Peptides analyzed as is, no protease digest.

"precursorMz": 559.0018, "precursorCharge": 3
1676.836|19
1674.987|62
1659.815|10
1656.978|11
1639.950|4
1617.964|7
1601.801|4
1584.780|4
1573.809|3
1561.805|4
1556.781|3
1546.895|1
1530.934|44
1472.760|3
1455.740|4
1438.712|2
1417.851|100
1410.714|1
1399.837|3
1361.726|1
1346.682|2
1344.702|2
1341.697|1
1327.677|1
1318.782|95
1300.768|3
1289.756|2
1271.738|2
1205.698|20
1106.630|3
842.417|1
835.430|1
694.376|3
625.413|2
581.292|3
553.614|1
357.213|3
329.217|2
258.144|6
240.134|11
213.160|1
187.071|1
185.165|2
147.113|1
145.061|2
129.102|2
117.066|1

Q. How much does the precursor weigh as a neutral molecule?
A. 1673.984 Da, which is the difference m/z − 1.00728 multiplied by 3.

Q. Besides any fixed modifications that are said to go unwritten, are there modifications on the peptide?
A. No.

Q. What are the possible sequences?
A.
1. GSLVIVRAGKISFAEK 99%

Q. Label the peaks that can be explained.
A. 147.113 is y(1), 581.292 is y(5), 694.376 is y(6), 1106.630 is y(10), 1205.698 is y(11), 1318.782 is y(12), 1417.851 is y(13), 1530.934 is y(14), 1617.964 is y(15), 145.061 is b(2), 258.144 is b(3), 357.213 is b(4), 1399.837 is b(14), 129.102 is y(1)-H2O, 1300.768 is y(12)-H2O, 240.134 is b(3)-H2O, 117.066 is a(2), 329.217 is a(4), 1674.987 is p, 185.165 is int(LV-CO), 213.160 is int(LV)
Apparently also in the isolation window: DSKNIFHFKINQEG (3+), giving 835.430 is y(7), 842.417 is b(7), 1344.702 is b(11), 1346.682 is y(11), 1472.760 is b(12), 1561.805 is y(13), 1601.801 is b(13)